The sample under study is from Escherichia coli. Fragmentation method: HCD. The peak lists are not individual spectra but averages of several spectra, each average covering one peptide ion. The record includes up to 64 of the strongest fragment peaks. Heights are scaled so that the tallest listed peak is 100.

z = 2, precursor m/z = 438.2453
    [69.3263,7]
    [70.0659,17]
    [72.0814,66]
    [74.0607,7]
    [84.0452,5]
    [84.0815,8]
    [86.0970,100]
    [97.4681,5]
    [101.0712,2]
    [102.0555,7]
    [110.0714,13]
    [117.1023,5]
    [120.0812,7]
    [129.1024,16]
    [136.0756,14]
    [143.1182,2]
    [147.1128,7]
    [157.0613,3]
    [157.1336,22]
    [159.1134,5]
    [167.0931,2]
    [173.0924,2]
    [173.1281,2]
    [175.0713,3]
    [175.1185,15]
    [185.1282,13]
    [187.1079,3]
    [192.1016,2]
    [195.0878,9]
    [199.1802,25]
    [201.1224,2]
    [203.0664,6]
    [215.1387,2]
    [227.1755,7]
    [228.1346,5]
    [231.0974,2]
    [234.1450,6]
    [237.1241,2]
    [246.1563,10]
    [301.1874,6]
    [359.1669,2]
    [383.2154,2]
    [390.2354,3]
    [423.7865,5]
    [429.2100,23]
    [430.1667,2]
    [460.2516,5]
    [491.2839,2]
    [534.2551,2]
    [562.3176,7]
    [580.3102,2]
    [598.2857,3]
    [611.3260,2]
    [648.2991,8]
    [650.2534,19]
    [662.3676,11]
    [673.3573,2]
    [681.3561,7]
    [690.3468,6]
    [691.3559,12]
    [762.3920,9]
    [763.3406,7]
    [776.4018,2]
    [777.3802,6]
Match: LAEATGVSK
ID confidence: almost certain, 99%
Mods: none
Molecular formula: C37H66N10O14
Explained intensity: 50%
Bond coverage: 7 of 8
Taxon: Escherichia coli
Residues whose order the peaks leave open: G6-V7
Fragment annotation:
72.0814	Imm-V
74.0607	Imm-T
84.0452	Imm-E-H2O
84.0815	Imm-K-NH3
86.0970	Imm-L/I
102.0555	Imm-E
129.1024	y1-H2O
147.1128	y1
157.1336	a2
173.0924	int AT
185.1282	b2
187.1079	y4-NH3²⁺
234.1450	y2
390.2354	y4
491.2839	y5
562.3176	y6
673.3573	y7-H2O
691.3559	y7
762.3920	y8